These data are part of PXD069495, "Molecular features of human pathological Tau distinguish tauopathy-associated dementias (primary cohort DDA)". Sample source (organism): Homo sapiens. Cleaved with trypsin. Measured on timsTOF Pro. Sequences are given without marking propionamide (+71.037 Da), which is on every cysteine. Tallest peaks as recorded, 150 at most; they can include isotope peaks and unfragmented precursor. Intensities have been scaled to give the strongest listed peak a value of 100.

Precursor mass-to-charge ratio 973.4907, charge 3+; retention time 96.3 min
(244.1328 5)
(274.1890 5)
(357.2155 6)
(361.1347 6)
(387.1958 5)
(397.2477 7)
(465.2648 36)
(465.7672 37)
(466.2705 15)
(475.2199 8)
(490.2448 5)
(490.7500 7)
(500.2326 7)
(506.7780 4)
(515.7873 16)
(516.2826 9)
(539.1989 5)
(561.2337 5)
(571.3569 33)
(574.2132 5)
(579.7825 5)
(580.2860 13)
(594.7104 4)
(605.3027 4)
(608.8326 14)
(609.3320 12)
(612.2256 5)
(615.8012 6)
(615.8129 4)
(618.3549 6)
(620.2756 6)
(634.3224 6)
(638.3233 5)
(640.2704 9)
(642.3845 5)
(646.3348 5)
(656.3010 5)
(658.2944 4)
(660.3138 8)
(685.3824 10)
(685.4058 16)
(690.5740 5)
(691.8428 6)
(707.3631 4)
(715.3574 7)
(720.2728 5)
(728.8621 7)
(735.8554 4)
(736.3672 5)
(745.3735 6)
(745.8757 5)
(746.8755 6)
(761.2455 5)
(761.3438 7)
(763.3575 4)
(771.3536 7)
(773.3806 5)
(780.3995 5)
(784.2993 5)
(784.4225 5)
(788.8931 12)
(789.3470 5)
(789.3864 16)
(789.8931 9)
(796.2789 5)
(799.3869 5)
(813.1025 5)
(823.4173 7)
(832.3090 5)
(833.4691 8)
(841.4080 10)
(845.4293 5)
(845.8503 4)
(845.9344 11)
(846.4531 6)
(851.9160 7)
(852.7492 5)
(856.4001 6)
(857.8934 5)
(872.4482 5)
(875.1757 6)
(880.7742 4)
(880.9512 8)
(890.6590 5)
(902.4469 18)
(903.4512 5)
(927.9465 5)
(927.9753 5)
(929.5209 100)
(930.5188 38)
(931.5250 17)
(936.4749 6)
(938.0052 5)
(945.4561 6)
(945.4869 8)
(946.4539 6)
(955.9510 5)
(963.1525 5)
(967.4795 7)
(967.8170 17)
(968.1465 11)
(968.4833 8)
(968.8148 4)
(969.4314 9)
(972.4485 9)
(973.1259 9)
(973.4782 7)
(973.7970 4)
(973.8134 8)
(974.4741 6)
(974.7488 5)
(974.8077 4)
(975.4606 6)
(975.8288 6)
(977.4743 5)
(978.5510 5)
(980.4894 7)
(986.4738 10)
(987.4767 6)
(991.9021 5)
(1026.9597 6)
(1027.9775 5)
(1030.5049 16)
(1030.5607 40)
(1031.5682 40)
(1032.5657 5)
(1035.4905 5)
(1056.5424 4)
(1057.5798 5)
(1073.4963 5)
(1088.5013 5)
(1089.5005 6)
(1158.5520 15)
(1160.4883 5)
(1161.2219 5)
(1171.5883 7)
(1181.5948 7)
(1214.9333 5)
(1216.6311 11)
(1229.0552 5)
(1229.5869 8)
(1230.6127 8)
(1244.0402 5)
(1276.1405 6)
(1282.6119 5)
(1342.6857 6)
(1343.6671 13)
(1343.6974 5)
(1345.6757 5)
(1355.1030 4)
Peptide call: SGVISDTELQQALSN(deam)GTWTPFNPVTVR
Posterior probability: 90%
Modified residues: deamidation on N15 | Formula: C128H200N34O44 | Mass error: +1.5 ppm | Intensity explained: 51% | Cleavages seen: 16 of 26 | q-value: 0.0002 | From protein: Programmed cell death protein 6 (PDCD6, O75340) | Measured neutral mass: 2917.450 Da | Stretches of unproven order: S1-V3, S5-T7, N15-T17, P20-F21, P23-T25, V26-R27
Identified fragments:
| m/z | ion |
|---|---|
| 274.1890 | y2 |
| 571.3569 | y5 |
| 685.4058 | y6 |
| 929.5209 | y8 |
| 465.2648 | y8(2+) |
| 1030.5607 | y9 |
| 515.7873 | y9(2+) |
| 1216.6311 | y10 |
| 608.8326 | y10(2+) |
| 745.3735 | y13(2+) |
| 788.8931 | y14(2+) |
| 845.4293 | y15(2+) |
| 880.9512 | y16(2+) |
| 244.1328 | b3 |
| 357.2155 | b4 |
| 660.3138 | b7 |
| 789.3470 | b8 |
| 902.4469 | b9 |
| 1030.5049 | b10 |
| 1158.5520 | b11 |
| 1229.5869 | b12 |
| 1342.6857 | b13 |
| 506.7780 | y9-H2O(2+) |
| 736.3672 | y13-H2O(2+) |
| 872.4482 | y16-NH3(2+) |
| 936.4749 | y17-NH3(2+) |
| 1056.5424 | y19-H2O(2+) |
| 1171.5883 | y21-H2O(2+) |
| 771.3536 | b8-H2O |
| 967.4795 | precursor-H2O(3+) |
| 967.8170 | precursor-NH3(3+) |
| 361.1347 | internal SN(deam)GT |
| 397.2477 | internal PVTV |
| 465.7672 | y8(2+) 13C |
| 466.2705 | y8(2+) 13C2 |
| 609.3320 | y10(2+) 13C |
| 745.8757 | y13(2+) 13C |
| 903.4512 | b9 13C |
| 930.5188 | y8 13C |
| 931.5250 | y8 13C2 |
| 968.1465 | precursor-NH3(3+) 13C |
| 968.4833 | precursor-NH3(3+) 13C2 |
| 968.8148 | precursor-NH3(3+) 13C3 |
| 1031.5682 | y9 13C |
| 1032.5657 | y9 13C2 |
| 1343.6974 | b13 13C |